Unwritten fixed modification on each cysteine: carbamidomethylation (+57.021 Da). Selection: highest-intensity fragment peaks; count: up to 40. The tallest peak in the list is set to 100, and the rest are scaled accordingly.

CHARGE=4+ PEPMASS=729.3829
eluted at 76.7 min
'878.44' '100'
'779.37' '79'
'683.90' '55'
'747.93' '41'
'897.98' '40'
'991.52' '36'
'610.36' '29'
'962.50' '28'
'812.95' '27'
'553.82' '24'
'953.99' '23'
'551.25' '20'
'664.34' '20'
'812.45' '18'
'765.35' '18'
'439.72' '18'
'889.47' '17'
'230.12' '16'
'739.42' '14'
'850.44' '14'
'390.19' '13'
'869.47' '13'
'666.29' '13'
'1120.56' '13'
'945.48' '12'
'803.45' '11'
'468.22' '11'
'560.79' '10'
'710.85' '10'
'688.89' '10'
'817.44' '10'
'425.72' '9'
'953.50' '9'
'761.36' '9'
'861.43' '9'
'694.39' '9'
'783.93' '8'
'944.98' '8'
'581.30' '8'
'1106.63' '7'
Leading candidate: LAHVVQCSPQLRELYIEQNLQYGR (low)
Identified fragments:
'878.44' '100' <y7>
'779.37' '79' <?>
'683.90' '55' <?>
'747.93' '41' <?>
'897.98' '40' <b15++>
'991.52' '36' <?>
'610.36' '29' <?>
'962.50' '28' <?>
'812.95' '27' <?>
'553.82' '24' <?>
'953.99' '23' <?>
'551.25' '20' <?>
'664.34' '20' <?>
'812.45' '18' <?>
'765.35' '18' <?>
'439.72' '18' <y7++>
'889.47' '17' <b15-NH3++>
'230.12' '16' <?>
'739.42' '14' <?>
'850.44' '14' <?>
'390.19' '13' <?>
'869.47' '13' <?>
'666.29' '13' <?>
'1120.56' '13' <b10>
'945.48' '12' <?>
'803.45' '11' <?>
'468.22' '11' <?>
'560.79' '10' <b10++>
'710.85' '10' <?>
'688.89' '10' <?>
'817.44' '10' <?>
'425.72' '9' <?>
'953.50' '9' <y15-NH3++>
'761.36' '9' <?>
'861.43' '9' <y7-NH3>
'694.39' '9' <?>
'783.93' '8' <?>
'944.98' '8' <?>
'581.30' '8' <?>
'1106.63' '7' <?>

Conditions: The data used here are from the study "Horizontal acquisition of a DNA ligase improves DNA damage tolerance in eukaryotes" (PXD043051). The origin of the sample is Adineta vaga. Sample details: material: whole animal soluble protein extract. The digesting enzyme was trypsin. Which instrument? timsTOF Pro.